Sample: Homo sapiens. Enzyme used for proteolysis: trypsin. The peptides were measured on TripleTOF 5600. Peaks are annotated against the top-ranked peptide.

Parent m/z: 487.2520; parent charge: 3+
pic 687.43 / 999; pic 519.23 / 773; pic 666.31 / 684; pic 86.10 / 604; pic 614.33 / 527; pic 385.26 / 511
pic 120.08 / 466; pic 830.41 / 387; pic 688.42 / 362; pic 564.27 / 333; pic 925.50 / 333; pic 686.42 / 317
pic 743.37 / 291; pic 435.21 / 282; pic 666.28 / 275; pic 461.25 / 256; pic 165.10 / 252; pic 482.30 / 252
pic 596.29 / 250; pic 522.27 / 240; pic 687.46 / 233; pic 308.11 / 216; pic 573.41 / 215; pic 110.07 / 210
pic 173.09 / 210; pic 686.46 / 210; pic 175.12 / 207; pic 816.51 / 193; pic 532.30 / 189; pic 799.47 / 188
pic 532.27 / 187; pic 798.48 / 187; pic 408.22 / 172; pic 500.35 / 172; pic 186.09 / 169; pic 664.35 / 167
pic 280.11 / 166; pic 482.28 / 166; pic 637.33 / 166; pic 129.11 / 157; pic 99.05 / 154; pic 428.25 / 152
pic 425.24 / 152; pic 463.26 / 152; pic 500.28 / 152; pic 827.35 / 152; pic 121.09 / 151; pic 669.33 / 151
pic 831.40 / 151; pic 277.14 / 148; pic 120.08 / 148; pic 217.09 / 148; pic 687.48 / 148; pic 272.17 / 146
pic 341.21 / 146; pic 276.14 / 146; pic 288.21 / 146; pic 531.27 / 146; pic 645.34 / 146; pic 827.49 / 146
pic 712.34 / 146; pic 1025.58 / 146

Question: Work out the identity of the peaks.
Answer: 175.12 y1, 385.26 y3, 500.28 y4, 614.33 y5, 743.37 y6, 830.41 y7, 173.09 b2, 482.28 y4-H2O, 86.10 imm. L/I

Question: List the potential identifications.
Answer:
1. TAVTGSLSENDPLR (99%)

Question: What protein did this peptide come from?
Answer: Neuroguidin (NGDN, Q8NEJ9), residues 116 to 129.